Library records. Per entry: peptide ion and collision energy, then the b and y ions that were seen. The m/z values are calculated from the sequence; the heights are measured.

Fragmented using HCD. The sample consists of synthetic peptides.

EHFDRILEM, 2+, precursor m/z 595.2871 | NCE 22
[150.058,23%] [y1];[267.109,57%] [b2];[279.101,27%] [y2];[392.185,9%] [y3]
[414.177,10%] [b3];[456.240,22%] [b7²⁺];[520.762,100%] [b8²⁺];[530.766,32%] [y8²⁺]
[661.370,9%] [y5];[776.397,23%] [y6];[798.389,9%] [b6];[911.473,34%] [b7]
[923.466,91%] [y7];[1040.516,21%] [b8]

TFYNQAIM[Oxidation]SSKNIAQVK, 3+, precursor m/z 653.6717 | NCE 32
[147.113,29%] [y1];[246.181,28%] [y2];[249.123,100%] [b2];[374.240,15%] [y3]
[412.187,8%] [b3];[445.277,24%] [y4];[487.785,4%] [y9²⁺];[558.361,4%] [y5]
[561.303,23%] [y10²⁺];[617.845,23%] [y11²⁺];[653.363,35%] [y12²⁺];[672.404,19%] [y6]
[717.393,25%] [y13²⁺];[774.414,37%] [y14²⁺];[855.946,67%] [y15²⁺];[887.531,11%] [y8]
[929.480,4%] [y16²⁺];[974.563,20%] [y9];[1121.598,20%] [y10];[1234.682,9%] [y11]
[1305.719,10%] [y12]

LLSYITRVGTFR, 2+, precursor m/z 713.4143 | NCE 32
[175.119,100%] [y1];[227.175,65%] [b2];[314.207,33%] [b3];[322.187,10%] [y2]
[368.217,4%] [y6²⁺];[418.741,6%] [y7²⁺];[423.235,5%] [y3];[475.283,5%] [y8²⁺]
[477.271,14%] [b4];[480.257,22%] [y4];[556.814,15%] [y9²⁺];[579.325,33%] [y5]
[600.330,28%] [y10²⁺];[656.872,22%] [y11²⁺];[691.403,93%] [b6];[836.474,7%] [y7]
[847.504,17%] [b7];[946.572,6%] [b8];[949.558,7%] [y8];[1003.594,4%] [b9]
[1104.641,7%] [b10];[1112.621,6%] [y9];[1199.653,9%] [y10];[1251.710,34%] [b11]

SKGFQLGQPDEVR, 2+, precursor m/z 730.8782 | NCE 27
[175.119,14%] [y1];[216.134,43%] [b2];[273.156,6%] [b3];[274.187,33%] [y2]
[403.230,24%] [y3];[420.224,10%] [b4];[548.283,10%] [b5];[615.310,87%] [y5]
[661.367,27%] [b6];[687.362,25%] [y12²⁺];[718.388,6%] [b7];[743.368,12%] [y6]
[800.390,100%] [y7];[846.447,35%] [b8];[913.474,60%] [y8];[1041.532,38%] [y9]
[1058.526,14%] [b10];[1187.569,11%] [b11];[1188.601,26%] [y10];[1245.622,69%] [y11]
[1286.638,8%] [b12]

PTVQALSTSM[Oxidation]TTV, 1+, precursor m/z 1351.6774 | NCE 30
[199.108,11%] [b2];[298.176,17%] [b3];[426.235,60%] [b4];[497.272,100%] [b5]
[610.356,63%] [b6];[697.388,25%] [b7]

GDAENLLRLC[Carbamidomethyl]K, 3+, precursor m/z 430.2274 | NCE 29
[147.113,26%] [y1];[173.056,45%] [b2];[244.093,18%] [b3];[288.668,5%] [y4²⁺]
[307.143,19%] [y2];[345.210,16%] [y5²⁺];[401.752,22%] [y6²⁺];[420.228,9%] [y3]
[458.773,83%] [y7²⁺];[523.295,73%] [y8²⁺];[558.813,100%] [y9²⁺];[576.329,30%] [y4]
[616.327,3%] [y10²⁺];[689.413,60%] [y5];[802.497,24%] [y6];[916.540,40%] [y7]

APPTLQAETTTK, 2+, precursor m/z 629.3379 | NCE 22
[147.113,1%] [y1];[169.097,40%] [b2];[248.160,1%] [y2];[266.150,2%] [b3]
[367.198,3%] [b4];[450.256,3%] [y4];[480.282,8%] [b5];[545.293,40%] [y10²⁺]
[579.298,2%] [y5];[593.819,81%] [y11²⁺];[608.340,4%] [b6];[650.336,7%] [y6]
[679.377,2%] [b7];[778.394,12%] [y7];[808.420,3%] [b8];[891.478,6%] [y8]
[909.468,1%] [b9];[992.526,6%] [y9];[1089.579,100%] [y10];[1186.631,1%] [y11]

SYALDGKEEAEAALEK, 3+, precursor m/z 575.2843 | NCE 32
[147.113,14%] [y1];[251.103,64%] [b2];[276.155,15%] [y2];[322.140,28%] [b3]
[389.239,12%] [y3];[435.224,1%] [b4];[460.277,9%] [y4];[497.230,1%] [b9²⁺]
[531.314,14%] [y5];[550.251,1%] [b5];[587.801,31%] [y11²⁺];[645.315,43%] [y12²⁺]
[660.356,12%] [y6];[701.857,37%] [y13²⁺];[731.393,15%] [y7];[737.375,100%] [y14²⁺]
[818.907,3%] [y15²⁺];[860.436,16%] [y8];[989.479,27%] [y9];[993.452,1%] [b9]
[1064.490,1%] [b10];[1117.573,2%] [y10];[1174.595,4%] [y11];[1289.622,5%] [y12]

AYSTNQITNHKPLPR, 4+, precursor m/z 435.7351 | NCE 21
[175.119,9%] [y1];[235.108,26%] [b2];[272.172,8%] [y2];[385.256,8%] [y3]
[439.918,13%] [y11³⁺];[481.780,90%] [y8²⁺];[502.611,100%] [y13³⁺];[538.322,57%] [y9²⁺]
[556.965,21%] [y14³⁺];[602.352,23%] [y10²⁺];[659.373,36%] [y11²⁺];[665.289,12%] [b6]
[709.897,8%] [y12²⁺]

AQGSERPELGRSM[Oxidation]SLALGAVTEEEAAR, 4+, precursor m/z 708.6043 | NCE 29
[175.119,17%] [y1];[200.103,11%] [b2];[246.156,5%] [y2];[317.193,14%] [y3]
[403.188,11%] [y7²⁺];[446.236,21%] [y4];[452.722,4%] [y8²⁺];[539.267,4%] [b15³⁺]
[562.946,11%] [b16³⁺];[573.293,3%] [y11²⁺];[575.278,45%] [y5];[591.305,2%] [b11²⁺]
[619.648,7%] [b18³⁺];[629.300,3%] [b6];[634.821,4%] [b12²⁺];[643.327,6%] [b19³⁺]
[665.354,3%] [y13²⁺];[702.688,7%] [y20³⁺];[704.321,56%] [y6];[710.032,9%] [b21³⁺]
[751.854,3%] [b14²⁺];[805.369,100%] [y7];[808.396,13%] [b15²⁺];[843.915,40%] [b16²⁺]
[878.105,13%] [y25³⁺];[886.433,11%] [b26³⁺];[900.457,15%] [b17²⁺];[904.437,20%] [y8]
[928.968,61%] [b18²⁺];[932.465,18%] [y18²⁺];[964.486,92%] [b19²⁺];[975.474,9%] [y9]
[1014.021,25%] [b20²⁺];[1064.544,3%] [b21²⁺]

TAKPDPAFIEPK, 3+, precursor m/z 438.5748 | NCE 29
[147.113,13%] [y1];[173.092,11%] [b2];[187.108,4%] [y3²⁺];[243.650,3%] [y4²⁺]
[244.166,100%] [y2];[257.137,15%] [b5²⁺];[301.187,4%] [b3];[305.663,56%] [b6²⁺]
[317.184,13%] [y5²⁺];[341.182,15%] [b7²⁺];[373.208,15%] [y3];[398.240,5%] [b4]
[401.229,11%] [y7²⁺];[486.292,38%] [y4];[507.269,3%] [y9²⁺];[513.267,64%] [b5]
[571.316,8%] [y10²⁺];[584.306,2%] [b11²⁺];[606.835,3%] [y11²⁺];[610.320,22%] [b6]
[633.361,94%] [y5];[681.357,35%] [b7];[704.398,14%] [y6];[801.451,9%] [y7]
[828.425,9%] [b8];[1013.530,5%] [y9]

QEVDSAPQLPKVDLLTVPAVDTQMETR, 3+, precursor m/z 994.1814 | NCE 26
[175.119,3%] [y1];[258.108,6%] [b2];[276.167,3%] [y2];[357.177,3%] [b3]
[405.209,1%] [y3];[472.204,2%] [b4];[559.236,2%] [b5];[574.274,24%] [y10²⁺]
[623.808,1%] [y11²⁺];[630.273,4%] [b6];[704.359,1%] [b13²⁺];[765.356,5%] [y6]
[867.967,2%] [b16²⁺];[880.383,6%] [y7];[917.501,3%] [b17²⁺];[968.468,5%] [b9]
[979.451,4%] [y8];[1007.038,3%] [y18²⁺];[1050.488,5%] [y9];[1147.541,100%] [y10]
[1176.136,9%] [y21²⁺];[1246.610,6%] [y11];[1312.684,4%] [y24²⁺];[1347.657,8%] [y12]
[1362.218,4%] [y25²⁺];[1407.711,1%] [b13];[1460.741,2%] [y13]